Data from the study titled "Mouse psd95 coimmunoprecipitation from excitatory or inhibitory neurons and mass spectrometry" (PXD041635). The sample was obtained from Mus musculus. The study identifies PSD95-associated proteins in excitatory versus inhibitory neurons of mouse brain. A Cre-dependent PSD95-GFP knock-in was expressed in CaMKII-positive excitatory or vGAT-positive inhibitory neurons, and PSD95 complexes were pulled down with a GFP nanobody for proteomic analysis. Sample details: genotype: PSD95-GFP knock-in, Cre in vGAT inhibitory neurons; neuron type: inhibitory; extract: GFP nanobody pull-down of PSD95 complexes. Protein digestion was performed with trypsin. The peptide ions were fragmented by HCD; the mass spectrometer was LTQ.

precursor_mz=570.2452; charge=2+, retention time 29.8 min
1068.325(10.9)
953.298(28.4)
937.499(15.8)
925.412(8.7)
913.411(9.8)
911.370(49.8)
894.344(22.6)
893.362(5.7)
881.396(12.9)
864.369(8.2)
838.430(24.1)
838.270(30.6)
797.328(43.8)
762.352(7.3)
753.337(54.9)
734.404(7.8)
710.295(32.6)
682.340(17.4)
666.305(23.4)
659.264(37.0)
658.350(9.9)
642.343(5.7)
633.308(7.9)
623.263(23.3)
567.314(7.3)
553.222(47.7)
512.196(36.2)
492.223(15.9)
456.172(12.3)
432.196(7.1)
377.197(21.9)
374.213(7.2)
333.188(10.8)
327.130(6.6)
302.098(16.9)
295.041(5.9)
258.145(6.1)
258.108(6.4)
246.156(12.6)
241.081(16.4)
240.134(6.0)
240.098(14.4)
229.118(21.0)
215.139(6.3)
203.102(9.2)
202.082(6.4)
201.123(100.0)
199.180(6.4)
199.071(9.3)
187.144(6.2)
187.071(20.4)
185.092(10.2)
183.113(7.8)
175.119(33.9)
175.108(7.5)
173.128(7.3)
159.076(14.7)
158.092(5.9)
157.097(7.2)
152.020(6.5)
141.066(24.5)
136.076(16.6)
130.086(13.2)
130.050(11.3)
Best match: DLNSSMDMAR
Certainty: very strong, 99%
Other contenders: -
PTMs: none
Chemical formula: C43H74N14O18S2
Theoretical neutral mass: 1138.4747 Da
Error: +1.0 ppm
Explained intensity: 33%
Cleavages seen: 8 of 9
From protein: Synaptic Ras GTPase activating protein 1 homolog (rat) (Syngap1, A0A0J9YUM2)
Precursor neutral mass: 1138.476 Da
Peak labels:
201.12 a_2
911.37 y_8
797.33 y_7
175.12 y_1
710.30 y_6
623.26 y_5
377.20 y_3
229.12 b_2
492.22 y_4
246.16 y_2
158.09 y_1-NH3
893.36 y_8-H2O
Looks chimeric with: TTVGVDGSLYK (2+, m/z 570.30): b_2 203.10, y_5 567.31, y_6 682.34, y_8 838.43, y_9 937.50